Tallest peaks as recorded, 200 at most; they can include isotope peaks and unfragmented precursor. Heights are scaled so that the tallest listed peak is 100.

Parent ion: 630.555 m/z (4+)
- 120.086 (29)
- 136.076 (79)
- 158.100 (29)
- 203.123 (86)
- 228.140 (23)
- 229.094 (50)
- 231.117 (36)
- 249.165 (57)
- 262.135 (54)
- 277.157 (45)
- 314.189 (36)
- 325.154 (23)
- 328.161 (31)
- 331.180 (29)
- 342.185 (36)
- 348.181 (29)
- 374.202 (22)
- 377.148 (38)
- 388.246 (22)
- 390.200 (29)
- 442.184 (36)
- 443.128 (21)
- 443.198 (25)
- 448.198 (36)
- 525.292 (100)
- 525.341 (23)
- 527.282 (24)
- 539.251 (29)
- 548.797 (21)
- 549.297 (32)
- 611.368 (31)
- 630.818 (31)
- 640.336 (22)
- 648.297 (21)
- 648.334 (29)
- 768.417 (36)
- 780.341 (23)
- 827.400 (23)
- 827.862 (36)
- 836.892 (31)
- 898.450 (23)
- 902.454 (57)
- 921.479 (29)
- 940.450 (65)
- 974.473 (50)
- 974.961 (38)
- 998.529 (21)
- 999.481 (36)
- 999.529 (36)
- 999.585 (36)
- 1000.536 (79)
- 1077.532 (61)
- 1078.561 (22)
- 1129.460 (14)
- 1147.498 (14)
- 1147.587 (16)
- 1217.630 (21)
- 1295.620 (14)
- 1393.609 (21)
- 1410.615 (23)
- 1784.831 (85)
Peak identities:
388.246,y4
525.292,y5 +H
640.336,y6 +D
768.417,y7 +K
940.450,y9 +GD
1077.532,y10 +H
539.251,y10^2
648.334,y12^2 +AF
1410.615,y13 +D
1784.831,y16 +LNF
974.473,y17^2 +Y
231.117,b2 +MV
1295.620,b11
314.189,y3-NH3
1393.609,y13-NH3
827.400,y15-H2O^2
827.862,y15-NH3^2
442.184,b4-NH3
203.123,a2
228.140,int(NI)
229.094,int(NN)
249.165,int(IY-CO)
277.157,int(IY)
328.161,int(VNN)
342.185,int(NNI)
377.148,int(NFD)
136.076,immonium Y
974.961,y17^2 M+1
Potential peptides:
- MVNNIYLNFDAFHGDKDHGGVR (prob. 99%)
Molecular formula: C111H163N33O33S; Bond coverage: 12 of 21; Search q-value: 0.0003; Observed mass: 2518.191 Da

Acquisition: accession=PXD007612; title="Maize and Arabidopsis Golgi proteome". Organisms in this study: Arabidopsis thaliana and Zea mays. The study compares the proteomes of ER and Golgi membranes isolated by flotation centrifugation from etiolated maize coleoptiles and young Arabidopsis leaves, focusing on cell wall synthesis enzymes. Maize Golgi membranes were further separated by free-flow electrophoresis into fractions to examine how the proteins are distributed across them. Enzyme: trypsin. MS instrument: TripleTOF 5600.